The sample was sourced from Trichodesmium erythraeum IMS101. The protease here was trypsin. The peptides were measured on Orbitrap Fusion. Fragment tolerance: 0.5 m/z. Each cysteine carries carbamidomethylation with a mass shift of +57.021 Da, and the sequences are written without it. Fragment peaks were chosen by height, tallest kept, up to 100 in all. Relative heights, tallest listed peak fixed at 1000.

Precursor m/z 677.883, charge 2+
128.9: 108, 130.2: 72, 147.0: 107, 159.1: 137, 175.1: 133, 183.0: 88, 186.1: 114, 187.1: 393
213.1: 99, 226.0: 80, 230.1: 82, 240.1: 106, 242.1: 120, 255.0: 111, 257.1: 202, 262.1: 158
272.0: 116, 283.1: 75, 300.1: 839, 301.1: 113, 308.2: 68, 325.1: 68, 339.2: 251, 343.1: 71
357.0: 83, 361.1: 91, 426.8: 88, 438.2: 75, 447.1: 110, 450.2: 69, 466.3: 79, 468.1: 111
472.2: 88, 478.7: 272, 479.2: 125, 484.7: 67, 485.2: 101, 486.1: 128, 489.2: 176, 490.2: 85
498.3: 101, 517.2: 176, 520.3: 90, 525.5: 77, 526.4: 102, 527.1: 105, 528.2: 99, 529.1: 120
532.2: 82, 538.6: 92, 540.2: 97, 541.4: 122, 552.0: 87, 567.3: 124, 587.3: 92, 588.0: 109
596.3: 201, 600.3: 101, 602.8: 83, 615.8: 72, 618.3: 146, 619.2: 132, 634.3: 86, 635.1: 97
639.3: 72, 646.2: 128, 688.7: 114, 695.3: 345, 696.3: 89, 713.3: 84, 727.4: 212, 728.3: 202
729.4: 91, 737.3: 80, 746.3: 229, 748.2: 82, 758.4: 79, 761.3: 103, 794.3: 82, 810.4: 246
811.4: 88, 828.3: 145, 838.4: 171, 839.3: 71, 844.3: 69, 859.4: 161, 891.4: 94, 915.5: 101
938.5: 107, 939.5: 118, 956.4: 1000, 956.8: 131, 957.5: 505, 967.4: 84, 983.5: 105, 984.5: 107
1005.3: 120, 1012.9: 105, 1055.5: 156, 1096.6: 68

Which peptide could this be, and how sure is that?
DAIVPLKEQVDK (confidence 99%)

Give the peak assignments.
956.4 y8+
300.1 b3+
187.1 b2+
478.7 y8++
746.3 y6+
489.2 y4+
859.4 y7+
262.1 y2+
1055.5 y9+
618.3 y5+
159.1 a2+
939.5 y8-NH3+
272.0 a3+
147.0 y1+
938.5 y8-H2O+
600.3 y5-H2O+
361.1 y3+
472.2 y4-NH3+
283.1 b3-NH3+
130.2 y1-NH3+
343.1 y3-H2O+

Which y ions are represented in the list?
y1, y2, y3, y4, y5, y6, y7, y8 and y9.

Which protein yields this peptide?
Acetyl-coenzyme A synthetase (acsA, Q112I3), residues 200 to 211.

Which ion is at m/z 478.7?
It is y8++ at m/z 478.7: the last 8 residues (PLKEQVDK), charge 2+.

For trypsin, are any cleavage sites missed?
No cut occurred after K7, so the count is 1.